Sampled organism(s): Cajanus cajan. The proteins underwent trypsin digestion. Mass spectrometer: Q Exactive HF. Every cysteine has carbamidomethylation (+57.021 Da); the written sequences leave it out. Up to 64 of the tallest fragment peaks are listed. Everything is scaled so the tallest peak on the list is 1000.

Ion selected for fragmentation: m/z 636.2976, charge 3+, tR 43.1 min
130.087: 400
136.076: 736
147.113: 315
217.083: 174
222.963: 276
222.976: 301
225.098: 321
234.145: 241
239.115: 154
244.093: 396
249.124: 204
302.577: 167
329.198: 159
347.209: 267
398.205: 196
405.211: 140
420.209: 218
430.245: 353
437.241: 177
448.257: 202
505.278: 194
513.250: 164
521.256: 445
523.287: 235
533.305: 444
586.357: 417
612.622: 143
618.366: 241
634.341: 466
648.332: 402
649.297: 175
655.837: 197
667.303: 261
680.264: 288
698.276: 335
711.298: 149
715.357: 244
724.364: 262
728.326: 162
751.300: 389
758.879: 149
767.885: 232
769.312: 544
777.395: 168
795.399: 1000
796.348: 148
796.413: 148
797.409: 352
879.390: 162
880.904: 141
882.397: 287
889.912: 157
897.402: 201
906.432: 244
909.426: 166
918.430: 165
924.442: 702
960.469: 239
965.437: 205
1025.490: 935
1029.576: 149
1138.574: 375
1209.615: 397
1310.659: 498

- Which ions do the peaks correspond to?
  147.113 y1 +K; 533.305 y4 +RTE; 648.332 y5 +D; 795.399 y6 +F; 398.205 y6^2; 924.442 y7 +E; 1025.490 y8 +T; 513.250 y8^2; 1138.574 y9 +L; 1209.615 y10 +A; 1310.659 y11 +T; 655.837 y11^2; 724.364 y12^2 +H; 767.885 y13^2 +S; 889.912 y15^2 +DE; 918.430 y16^2 +G; 612.622 y16^3; 244.093 b3 +AGD; 698.276 b7; 769.312 b8 +A; 882.397 b9 +L; 130.087 y1-NH3; 777.395 y6-H2O; 906.432 y7-H2O; 715.357 y12-H2O^2; 758.879 y13-H2O^2; 909.426 y16-H2O^2; 680.264 b7-H2O; 751.300 b8-H2O; 965.437 b10-H2O; 217.083 internal-ES; 225.098 internal-SH; 239.115 internal-HT

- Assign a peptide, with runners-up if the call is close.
  1) AGDESHTALTEFDRTEK: firm, 99%